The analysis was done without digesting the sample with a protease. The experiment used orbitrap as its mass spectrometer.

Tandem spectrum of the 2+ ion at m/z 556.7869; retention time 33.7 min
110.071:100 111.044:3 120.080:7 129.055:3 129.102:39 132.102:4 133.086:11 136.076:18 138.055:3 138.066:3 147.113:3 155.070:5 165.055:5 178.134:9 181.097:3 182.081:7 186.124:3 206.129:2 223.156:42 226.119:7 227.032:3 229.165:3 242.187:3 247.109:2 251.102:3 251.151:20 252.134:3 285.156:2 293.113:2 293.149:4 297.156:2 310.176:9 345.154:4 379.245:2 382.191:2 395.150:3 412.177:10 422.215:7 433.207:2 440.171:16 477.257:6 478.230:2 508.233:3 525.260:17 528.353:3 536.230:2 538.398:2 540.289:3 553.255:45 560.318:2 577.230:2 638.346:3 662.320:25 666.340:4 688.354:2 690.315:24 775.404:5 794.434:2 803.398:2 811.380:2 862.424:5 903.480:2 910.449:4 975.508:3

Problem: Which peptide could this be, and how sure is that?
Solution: {"HIGNMHLKY": "almost certain, 99%"}

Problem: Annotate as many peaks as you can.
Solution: imm H = 110.071; imm Y = 136.076; y1 = 182.081; a2 = 223.156; LK internal = 242.187; b2 = 251.151; IGN internal = 285.156; y2-NH3 = 293.149; y2 = 310.176; HLK internal = 379.245; MHL internal = 382.191; b4 = 422.215; GNMH internal = 440.171; a5 = 525.260; b5-NH3 = 536.230; b5 = 553.255; y4 = 560.318; a6 = 662.320; b6 = 690.315; a7 = 775.404; b7 = 803.398; y7 = 862.424; y8 = 975.508

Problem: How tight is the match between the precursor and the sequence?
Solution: The error is -0.4 ppm, given a calculated m/z of 556.7871.

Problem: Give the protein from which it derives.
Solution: Ankyrin repeat and KH domain-containing protein 1 (ANKHD1, Q8IWZ3), residues 2532 to 2540.

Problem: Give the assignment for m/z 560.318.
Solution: m/z 560.318 is assigned as y4, that is, the last 4 residues (HLKY), charge 1+.